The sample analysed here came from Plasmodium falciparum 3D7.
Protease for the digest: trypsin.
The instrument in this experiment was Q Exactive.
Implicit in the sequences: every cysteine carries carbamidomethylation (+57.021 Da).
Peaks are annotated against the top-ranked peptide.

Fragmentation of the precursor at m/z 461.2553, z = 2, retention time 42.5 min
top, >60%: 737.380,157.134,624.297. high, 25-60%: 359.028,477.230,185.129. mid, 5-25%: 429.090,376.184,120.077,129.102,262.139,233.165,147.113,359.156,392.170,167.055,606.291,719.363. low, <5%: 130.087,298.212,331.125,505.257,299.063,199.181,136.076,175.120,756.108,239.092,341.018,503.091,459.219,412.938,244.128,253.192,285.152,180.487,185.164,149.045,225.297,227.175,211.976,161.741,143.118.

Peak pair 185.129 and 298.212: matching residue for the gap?
They sit 113.083 apart, and that matches leucine or isoleucine (L/I) (residue mass 113.084).

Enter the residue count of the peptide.
8 amino acid residues.

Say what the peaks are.
147.113 y1, 262.139 y2, 376.184 y3, 477.230 y4, 624.297 y5, 737.380 y6, 185.129 b2, 298.212 b3, 129.102 y1-18, 130.087 y1-17, 244.128 y2-18, 359.156 y3-17, 459.219 y4-18, 606.291 y5-18, 157.134 a2, 199.181 int. LL-28, 227.175 int. LL, 331.125 int. TND

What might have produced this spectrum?
ALLFTNDK - 99%

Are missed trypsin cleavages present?
Missed sites: 0.

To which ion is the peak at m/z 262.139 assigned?
For m/z 262.139, the assignment is y2: the last 2 residues (DK), charge 1+.

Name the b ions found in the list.
b2 and b3.